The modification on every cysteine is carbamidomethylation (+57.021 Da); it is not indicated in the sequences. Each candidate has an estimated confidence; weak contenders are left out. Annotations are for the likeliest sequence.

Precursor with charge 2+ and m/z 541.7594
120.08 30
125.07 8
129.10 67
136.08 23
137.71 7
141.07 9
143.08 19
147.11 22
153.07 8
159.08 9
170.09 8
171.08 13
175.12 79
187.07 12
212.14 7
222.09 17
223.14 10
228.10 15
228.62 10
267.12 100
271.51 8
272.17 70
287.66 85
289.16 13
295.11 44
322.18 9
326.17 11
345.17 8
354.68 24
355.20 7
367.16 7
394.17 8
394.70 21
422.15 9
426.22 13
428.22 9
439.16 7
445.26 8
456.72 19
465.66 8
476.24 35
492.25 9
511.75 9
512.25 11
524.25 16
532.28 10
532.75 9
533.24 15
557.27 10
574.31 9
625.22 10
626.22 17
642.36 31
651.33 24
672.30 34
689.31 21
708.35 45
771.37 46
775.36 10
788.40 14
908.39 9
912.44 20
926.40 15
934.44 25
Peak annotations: 175.12 (y1), 289.16 (y2), 426.22 (y3), 651.33 (y5), 326.17 (y5(2+)), 708.35 (y6), 354.68 (y6(2+)), 428.22 (y7(2+)), 912.44 (y8), 456.72 (y8(2+)), 492.25 (y9(2+)), 171.08 (b2), 228.10 (b3), 908.39 (b9), 153.07 (b2-H2O), 143.08 (a2), 532.75 (precursor-H2O(2+)), 533.24 (precursor-NH3(2+)), 120.08 (immonium F)
Best match: [Acetyl]-GAGFGPQHNR
Estimated probability: 80%
Not ruled out: other - 20%

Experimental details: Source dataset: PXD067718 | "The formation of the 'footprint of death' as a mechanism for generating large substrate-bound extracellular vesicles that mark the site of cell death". The sample was taken from Homo sapiens. Conditions of this sample: strain: A431; treatment: BH3-mimetic cocktail (ABT-737 plus S63845); dose: 2.5 µM ABT-737, 0.5 µM S63845. Proteolysis was carried out with trypsin. Note that the data were acquired on Orbitrap Eclipse with HCD fragmentation.